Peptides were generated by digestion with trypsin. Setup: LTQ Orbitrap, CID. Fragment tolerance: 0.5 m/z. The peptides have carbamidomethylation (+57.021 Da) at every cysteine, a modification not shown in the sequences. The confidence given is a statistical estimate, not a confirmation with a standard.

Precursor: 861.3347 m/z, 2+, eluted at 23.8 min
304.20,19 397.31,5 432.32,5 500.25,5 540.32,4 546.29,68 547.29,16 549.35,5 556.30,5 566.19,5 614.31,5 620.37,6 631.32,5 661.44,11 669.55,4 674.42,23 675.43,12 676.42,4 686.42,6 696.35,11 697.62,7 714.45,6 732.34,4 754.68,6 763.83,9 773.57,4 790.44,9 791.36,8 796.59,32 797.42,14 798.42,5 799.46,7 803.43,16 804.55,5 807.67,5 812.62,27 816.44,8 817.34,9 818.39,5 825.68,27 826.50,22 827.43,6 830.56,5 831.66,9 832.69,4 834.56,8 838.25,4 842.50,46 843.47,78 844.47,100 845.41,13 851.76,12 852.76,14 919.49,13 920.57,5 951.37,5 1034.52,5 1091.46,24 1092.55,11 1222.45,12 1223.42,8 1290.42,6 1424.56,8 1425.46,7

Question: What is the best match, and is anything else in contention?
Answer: APESDMGDEDQDQER (prob. 99%)

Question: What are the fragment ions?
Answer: y2 = 304.20 | y3 = 432.32 | b5 = 500.25 | y9^2 = 546.29 | y4 = 547.29 | b6-NH3 = 614.31 | b6 = 631.32 | y11^2 = 669.55 | y6 = 790.44 | b8 = 803.43 | b8 isotope = 804.55 | y7 = 919.49 | y7 isotope = 920.57 | y8 = 1034.52 | y9 = 1091.46 | y9 isotope = 1092.55 | y10 = 1222.45 | y10 isotope = 1223.42 | b12 = 1290.42 | y12 = 1424.56 | y12 isotope = 1425.46